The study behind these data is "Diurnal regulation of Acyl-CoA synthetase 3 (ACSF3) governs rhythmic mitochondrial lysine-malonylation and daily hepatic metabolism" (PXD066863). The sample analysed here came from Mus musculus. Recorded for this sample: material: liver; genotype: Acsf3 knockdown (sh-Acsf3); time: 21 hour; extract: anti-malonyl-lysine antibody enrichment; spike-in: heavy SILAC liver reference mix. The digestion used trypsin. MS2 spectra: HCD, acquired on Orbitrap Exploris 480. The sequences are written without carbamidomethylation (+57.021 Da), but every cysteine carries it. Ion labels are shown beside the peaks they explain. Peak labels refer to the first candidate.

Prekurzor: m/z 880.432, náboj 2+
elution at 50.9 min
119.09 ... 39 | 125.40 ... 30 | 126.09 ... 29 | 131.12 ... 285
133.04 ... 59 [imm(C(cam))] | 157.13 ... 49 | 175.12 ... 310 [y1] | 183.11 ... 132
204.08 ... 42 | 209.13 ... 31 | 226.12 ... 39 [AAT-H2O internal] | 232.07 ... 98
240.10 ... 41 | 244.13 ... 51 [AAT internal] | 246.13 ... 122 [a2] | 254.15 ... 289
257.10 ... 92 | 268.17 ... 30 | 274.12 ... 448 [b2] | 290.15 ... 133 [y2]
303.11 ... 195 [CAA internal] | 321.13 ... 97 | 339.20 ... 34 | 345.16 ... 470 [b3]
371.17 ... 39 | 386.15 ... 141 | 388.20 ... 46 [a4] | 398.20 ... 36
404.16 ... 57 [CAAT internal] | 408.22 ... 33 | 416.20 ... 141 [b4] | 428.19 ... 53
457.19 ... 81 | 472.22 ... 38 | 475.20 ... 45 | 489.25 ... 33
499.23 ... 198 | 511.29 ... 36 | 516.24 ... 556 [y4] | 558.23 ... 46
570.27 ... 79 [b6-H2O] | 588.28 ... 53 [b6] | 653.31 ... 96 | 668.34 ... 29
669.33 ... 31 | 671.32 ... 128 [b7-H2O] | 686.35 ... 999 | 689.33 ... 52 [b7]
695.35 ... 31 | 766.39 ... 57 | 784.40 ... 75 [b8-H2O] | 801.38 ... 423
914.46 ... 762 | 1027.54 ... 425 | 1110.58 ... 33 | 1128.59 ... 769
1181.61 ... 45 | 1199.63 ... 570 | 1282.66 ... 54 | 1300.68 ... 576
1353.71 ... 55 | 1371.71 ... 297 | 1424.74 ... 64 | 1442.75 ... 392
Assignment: LCAATATILDK[Malonyl]PEDR
Confidence: 99%
Backbone bonds with an ion: 8 of 14; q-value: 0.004; Protein's organism: Mus musculus; Observed mass: 1758.849 Da